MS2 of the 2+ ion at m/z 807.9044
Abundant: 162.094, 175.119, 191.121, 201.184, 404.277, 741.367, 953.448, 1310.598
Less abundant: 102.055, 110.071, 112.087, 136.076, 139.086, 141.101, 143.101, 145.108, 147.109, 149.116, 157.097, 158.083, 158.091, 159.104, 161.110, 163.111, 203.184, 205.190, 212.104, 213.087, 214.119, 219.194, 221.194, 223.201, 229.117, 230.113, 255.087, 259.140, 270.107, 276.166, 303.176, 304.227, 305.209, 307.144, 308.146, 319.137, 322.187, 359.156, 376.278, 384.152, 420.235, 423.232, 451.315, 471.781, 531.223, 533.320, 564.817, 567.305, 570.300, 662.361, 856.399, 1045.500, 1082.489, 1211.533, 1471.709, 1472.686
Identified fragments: 175.119: y1 +R, 276.166: y2 +T, 423.232: y3 +F, 570.300: y4 +F, 741.367: y6 +GN, 856.399: y7 +D, 953.448: y8 +P, 1082.489: y9 +Q[+0.9840], 1211.533: y10 +E, 404.277: b1 +[+304.2054]-V, 533.320: b2 +E, 662.361: b3 +Q[+0.9840], 1045.500: b7, 158.091: y1-NH3, 259.140: y2-NH3, 270.107: PDG internal, 319.137: GNF internal, 384.152: PDGN internal, 102.055: immonium E, 112.087: immonium R-NH3
Proposed peptide: [+304.2054]-VEQ[+0.9840]PDGNFFTR (0.99)
Modifications: an iTRAQ 8-plex tag on the N-terminus and deamidation on Q3
Mass error: -3.1 ppm
Cleavages seen: 9 of 10
Source protein: Violaxanthin deepoxidase (VDE, B7FUR6)
Location: 245-255
Species: Phaeodactylum tricornutum
Order not fixed by the main ion series: G6-N7

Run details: Sample species: Phaeodactylum tricornutum. Conditions of this sample: material: cells. Protein digestion was performed with trypsin. The instrument was LTQ Orbitrap Velos.